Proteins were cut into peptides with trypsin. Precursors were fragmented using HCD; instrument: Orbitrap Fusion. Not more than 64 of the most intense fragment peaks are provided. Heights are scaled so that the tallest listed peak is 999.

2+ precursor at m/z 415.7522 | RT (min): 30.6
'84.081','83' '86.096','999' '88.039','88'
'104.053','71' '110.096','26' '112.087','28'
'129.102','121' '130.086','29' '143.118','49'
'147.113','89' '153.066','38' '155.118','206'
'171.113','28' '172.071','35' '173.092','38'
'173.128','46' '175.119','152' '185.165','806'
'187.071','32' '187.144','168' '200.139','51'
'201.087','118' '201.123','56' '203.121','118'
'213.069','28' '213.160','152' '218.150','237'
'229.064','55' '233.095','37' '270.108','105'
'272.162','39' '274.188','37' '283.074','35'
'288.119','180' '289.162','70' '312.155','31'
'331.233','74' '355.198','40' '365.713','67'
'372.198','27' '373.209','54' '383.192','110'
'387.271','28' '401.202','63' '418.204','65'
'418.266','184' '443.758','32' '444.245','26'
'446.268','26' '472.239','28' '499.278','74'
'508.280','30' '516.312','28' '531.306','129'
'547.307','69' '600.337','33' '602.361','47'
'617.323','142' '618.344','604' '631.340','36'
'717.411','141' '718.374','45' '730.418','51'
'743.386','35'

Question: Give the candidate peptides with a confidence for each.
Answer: LVAESLAK
Probability: 0.99

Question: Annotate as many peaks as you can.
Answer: y(1) at 147.113 | y(2) at 218.150 | y(3) at 331.233 | y(4) at 418.266 | y(5) at 547.307 | y(6) at 618.344 | y(7) at 717.411 | b(2) at 213.160 | y(1)-H2O at 129.102 | y(1)-NH3 at 130.086 | y(2)-H2O at 200.139 | y(2)-NH3 at 201.123 | y(6)-H2O at 600.337 | a(2) at 185.165 | internal-VA-CO at 143.118 | internal-VA at 171.113 | internal-AE-CO at 173.092 | internal-AE at 201.087 | internal-AES-H2O at 270.108 | internal-SLA at 272.162 | internal-AES at 288.119 | internal-AESL at 401.202 | immonium K-NH3 at 84.081 | immonium L/I at 86.096

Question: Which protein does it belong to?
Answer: Nicalin (At3g44330, A0A654FDL4), residues 419 to 426 (other genes whose proteins hold it: 3).